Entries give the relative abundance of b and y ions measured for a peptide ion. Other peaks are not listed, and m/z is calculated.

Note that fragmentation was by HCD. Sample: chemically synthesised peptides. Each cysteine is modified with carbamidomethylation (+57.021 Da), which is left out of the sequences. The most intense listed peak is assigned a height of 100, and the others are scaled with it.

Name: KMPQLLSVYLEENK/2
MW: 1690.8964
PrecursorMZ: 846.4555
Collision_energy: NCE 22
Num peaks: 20
147.113 3 y1
260.143 13 b2
261.156 8 y2
390.198 3 y3
598.338 2 b5
711.422 5 b6
716.888 100 y12(2+)
782.408 31 y13(2+)
795.388 7 y6
798.454 4 b7
897.523 5 b8
981.489 14 y8
1060.586 3 b9
1094.573 7 y9
1173.670 5 b10
1207.657 7 y10
1302.713 4 b11
1431.755 6 b12
1432.768 38 y12
1563.809 4 y13

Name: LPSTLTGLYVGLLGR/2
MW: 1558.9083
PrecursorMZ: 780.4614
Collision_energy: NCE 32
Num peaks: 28
175.119 4 y1
211.144 16 b2
232.140 8 y2
298.176 9 b3
345.224 7 y3
399.224 23 b4
458.309 3 y4
512.308 6 b5
515.330 23 y5
524.811 1 y10(2+)
581.353 1 y11(2+)
613.356 3 b6
614.398 20 y6
670.377 5 b7
723.919 21 y14(2+)
777.462 41 y7
783.461 2 b8
890.546 16 y8
946.524 1 b9
947.567 74 y9
1045.593 1 b10
1048.615 100 y10
1102.614 1 b11
1161.699 31 y11
1215.698 1 b12
1262.747 20 y12
1349.779 42 y13
1446.832 5 y14

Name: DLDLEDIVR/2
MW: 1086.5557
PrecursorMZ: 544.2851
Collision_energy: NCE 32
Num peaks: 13
175.119 10 y1
229.118 42 b2
274.187 5 y2
344.145 35 b3
372.716 1 y6(2+)
387.271 15 y3
457.229 2 b4
502.298 26 y4
586.272 2 b5
631.341 49 y5
701.299 1 b6
744.425 45 y6
859.452 100 y7

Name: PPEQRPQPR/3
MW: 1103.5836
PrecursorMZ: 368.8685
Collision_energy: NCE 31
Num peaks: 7
175.119 6 y1
272.172 5 y2
391.225 25 y6(2+)
455.746 14 y7(2+)
497.283 13 y4
504.273 100 y8(2+)
833.426 2 b7